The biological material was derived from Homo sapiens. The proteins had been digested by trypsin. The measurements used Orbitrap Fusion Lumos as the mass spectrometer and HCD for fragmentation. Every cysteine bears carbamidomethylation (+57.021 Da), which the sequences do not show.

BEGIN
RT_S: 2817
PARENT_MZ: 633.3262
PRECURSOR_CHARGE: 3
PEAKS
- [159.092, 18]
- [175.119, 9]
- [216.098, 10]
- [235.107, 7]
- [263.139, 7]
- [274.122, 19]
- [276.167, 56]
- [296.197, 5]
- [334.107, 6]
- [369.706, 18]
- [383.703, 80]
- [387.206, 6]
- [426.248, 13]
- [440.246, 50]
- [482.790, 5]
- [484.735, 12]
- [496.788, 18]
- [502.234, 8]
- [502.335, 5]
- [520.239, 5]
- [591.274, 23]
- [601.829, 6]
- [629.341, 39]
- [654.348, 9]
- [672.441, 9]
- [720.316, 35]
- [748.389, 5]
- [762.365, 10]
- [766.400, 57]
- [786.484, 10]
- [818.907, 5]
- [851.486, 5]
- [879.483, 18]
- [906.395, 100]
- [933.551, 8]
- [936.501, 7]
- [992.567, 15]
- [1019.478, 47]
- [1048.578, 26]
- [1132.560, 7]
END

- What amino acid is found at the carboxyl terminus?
  R, that is, arginine.

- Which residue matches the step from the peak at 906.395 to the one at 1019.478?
  The residue mass of leucine or isoleucine (L/I) is 113.084, which matches the gap of 113.083.

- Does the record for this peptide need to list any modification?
  None.

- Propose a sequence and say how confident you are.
  RPFLDHLIWEAEDTR 99%

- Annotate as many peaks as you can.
  175.119	y1+
276.167	y2+
520.239	y4+
591.274	y5+
720.316	y6+
906.395	y7+
1019.478	y8+
1132.560	y9+
629.341	b5+
766.400	b6+
383.703	b6++
879.483	b7+
440.246	b7++
992.567	b8+
496.788	b8++
654.348	b10++
748.389	b6-H2O+
851.486	a7+
159.092	imm(W)

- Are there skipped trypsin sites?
  No missed cleavages.

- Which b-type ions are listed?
  b5, b6, b7, b8 and b10.

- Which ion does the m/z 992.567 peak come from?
  m/z 992.567: b8+, the first 8 residues (RPFLDHLI), charge 1+.

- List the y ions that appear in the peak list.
  y1, y2, y4, y5, y6, y7, y8 and y9.